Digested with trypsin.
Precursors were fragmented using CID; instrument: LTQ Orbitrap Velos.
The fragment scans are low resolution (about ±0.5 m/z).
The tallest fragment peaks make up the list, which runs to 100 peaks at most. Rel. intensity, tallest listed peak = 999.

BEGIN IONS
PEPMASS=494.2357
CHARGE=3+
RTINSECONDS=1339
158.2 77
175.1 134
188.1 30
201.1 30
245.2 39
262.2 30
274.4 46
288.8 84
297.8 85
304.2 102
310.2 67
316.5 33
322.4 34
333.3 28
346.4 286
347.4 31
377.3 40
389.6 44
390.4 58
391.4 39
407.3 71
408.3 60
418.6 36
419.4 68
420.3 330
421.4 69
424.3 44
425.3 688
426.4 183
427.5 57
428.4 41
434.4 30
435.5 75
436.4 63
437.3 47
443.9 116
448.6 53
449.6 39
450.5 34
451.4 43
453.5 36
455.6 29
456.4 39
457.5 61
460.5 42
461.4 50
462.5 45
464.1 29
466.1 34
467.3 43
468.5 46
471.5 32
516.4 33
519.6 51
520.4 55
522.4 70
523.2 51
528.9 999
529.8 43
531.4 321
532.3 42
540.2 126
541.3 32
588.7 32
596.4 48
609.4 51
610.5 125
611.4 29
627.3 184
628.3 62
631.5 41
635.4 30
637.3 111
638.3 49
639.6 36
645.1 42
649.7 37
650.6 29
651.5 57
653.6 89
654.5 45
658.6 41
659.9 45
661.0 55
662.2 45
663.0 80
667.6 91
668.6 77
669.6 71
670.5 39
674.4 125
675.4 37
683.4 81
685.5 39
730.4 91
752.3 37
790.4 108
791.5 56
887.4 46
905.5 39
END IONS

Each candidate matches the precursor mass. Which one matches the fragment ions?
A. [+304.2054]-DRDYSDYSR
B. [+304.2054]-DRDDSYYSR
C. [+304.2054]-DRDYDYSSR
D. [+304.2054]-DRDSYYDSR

[+304.2054]-DRDYSDYSR, choice A.

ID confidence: confident
Interpreted peaks: {"528.9": "b6^2", "425.3": "y3", "420.3": "b1", "531.4": "y8^2", "346.4": "b3^2", "627.3": "y5", "426.4": "y3 M+1", "175.1": "y1", "540.2": "y4", "610.5": "b7^2", "674.4": "b3-NH3", "790.4": "y6", "653.6": "b8^2", "288.8": "b2^2", "407.3": "y3-H2O", "421.4": "b1 M+1", "628.3": "y5 M+1", "791.5": "y6 M+1", "905.5": "y7", "675.4": "b3-NH3 M+1", "541.3": "y4 M+1", "262.2": "y2"}